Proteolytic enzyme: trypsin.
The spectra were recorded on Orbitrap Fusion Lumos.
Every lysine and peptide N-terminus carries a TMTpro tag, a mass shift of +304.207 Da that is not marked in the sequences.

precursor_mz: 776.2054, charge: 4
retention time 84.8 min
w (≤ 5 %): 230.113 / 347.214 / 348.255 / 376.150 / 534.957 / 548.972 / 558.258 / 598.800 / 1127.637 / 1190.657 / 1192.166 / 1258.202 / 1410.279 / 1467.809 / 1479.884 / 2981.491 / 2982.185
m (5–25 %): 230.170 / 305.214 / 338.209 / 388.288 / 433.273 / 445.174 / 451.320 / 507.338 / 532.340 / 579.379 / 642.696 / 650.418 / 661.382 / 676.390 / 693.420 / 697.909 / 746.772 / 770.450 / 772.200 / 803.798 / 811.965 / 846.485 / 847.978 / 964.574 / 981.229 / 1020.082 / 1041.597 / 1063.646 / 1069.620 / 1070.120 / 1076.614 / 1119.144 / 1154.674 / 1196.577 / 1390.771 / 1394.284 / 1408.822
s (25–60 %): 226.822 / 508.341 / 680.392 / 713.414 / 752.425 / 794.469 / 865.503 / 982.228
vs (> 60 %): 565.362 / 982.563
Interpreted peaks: none
Interpretation: not identified